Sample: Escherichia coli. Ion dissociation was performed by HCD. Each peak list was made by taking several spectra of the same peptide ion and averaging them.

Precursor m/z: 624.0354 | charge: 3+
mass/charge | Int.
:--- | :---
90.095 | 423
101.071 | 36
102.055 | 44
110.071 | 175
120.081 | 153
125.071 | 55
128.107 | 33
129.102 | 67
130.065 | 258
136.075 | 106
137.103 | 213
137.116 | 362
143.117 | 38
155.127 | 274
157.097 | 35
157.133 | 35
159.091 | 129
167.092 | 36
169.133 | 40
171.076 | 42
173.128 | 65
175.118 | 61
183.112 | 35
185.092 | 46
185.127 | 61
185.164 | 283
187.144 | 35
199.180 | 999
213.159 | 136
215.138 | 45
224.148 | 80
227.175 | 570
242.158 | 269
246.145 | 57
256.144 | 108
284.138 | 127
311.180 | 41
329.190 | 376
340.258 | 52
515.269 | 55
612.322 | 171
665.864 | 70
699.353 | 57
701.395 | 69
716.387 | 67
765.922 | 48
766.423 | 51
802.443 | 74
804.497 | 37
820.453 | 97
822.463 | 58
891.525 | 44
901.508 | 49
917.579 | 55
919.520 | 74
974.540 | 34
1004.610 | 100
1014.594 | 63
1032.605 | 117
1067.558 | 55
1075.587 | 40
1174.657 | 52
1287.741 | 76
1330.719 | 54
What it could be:
1) LLLVTPR[+10.0083]PGTISPWSSK[+8.0142] (prob. 99%)
Modified residues: a heavy SILAC label on R7 and a heavy SILAC label on K17; Chemical formula: C74[13C]12H142N16[15N]6O23; Calculated mass: 1869.0843 Da; Protein match: Phosphoribosylformylglycinamidine synthase (purL, P15254); Stretches of unproven order: P6-R7, P8-I11
Annotation:
- y1 +K[+8.0142], 155.127
- y2 +S, 242.158
- y3 +S, 329.190
- y4 +W, 515.269
- y5 +P, 612.322
- y6 +S, 699.353
- y10, 1067.558
- y12 +PR[+10.0083], 1330.719
- y12^2, 665.864
- y13^2 +T, 716.387
- y14^2 +V, 765.922
- y15^2 +L, 822.463
- b2 +LL, 227.175
- b3 +L, 340.258
- y1-18, 137.116
- y2-18, 224.148
- y3-18, 311.180
- a2, 199.180
- internal SP-28, 157.097
- internal SP, 185.092
- internal LV-28, 185.164
- internal TI-28, 187.144
- internal LV, 213.159
- internal TI, 215.138
- internal PW-28, 256.144
- internal PW, 284.138
- immonium W, 159.091
- y14^2 M+1, 766.423